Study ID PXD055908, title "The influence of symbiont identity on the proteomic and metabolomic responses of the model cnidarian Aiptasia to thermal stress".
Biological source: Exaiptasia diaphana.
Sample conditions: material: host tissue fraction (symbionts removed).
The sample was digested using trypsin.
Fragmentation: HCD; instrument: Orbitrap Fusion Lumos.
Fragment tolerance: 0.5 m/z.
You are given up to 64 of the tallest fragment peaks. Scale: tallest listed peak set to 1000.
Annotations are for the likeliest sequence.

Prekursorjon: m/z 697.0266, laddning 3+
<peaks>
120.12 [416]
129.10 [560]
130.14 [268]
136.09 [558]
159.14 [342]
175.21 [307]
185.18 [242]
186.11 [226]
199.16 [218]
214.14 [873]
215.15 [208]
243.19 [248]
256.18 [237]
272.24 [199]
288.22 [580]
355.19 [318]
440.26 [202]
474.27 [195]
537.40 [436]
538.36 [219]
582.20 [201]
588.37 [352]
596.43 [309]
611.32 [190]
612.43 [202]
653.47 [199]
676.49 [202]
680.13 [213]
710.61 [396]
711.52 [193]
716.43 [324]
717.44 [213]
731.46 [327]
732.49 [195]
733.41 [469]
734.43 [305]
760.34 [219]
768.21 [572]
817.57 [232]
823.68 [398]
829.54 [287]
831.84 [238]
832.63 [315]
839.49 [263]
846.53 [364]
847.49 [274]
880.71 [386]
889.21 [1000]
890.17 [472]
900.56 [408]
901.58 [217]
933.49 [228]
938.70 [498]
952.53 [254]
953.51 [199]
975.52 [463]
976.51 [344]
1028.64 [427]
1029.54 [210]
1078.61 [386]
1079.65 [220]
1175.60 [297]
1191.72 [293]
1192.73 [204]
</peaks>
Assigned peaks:
175.21 y1 +R
288.22 y2 +I
474.27 y4 +GE
588.37 y5 +N
716.43 y6 +K
829.54 y7 +L
900.56 y8 +A
1028.64 y9 +Q
1191.72 y10 +Y
596.43 y10²⁺
710.61 y12²⁺ +DL
768.21 y13²⁺ +D
831.84 y14²⁺ +Q
889.21 y15²⁺ +N
938.70 y16²⁺ +V
214.14 b3 +GGV
136.09 immonium Y
1029.54 y9 isotope
1192.73 y10 isotope
Peptide candidates:
#1 GGVVNQDDLYQALKNGEIR (firm, 99%)
Modified residues: none | Matched intensity: 39% | Cleavages seen: 14 of 18 | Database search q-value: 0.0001 | Protein match: Glyoxylate reductase/hydroxypyruvate reductase (A0A913XUT6) | Position in protein: 240-258 | Species: Exaiptasia diaphana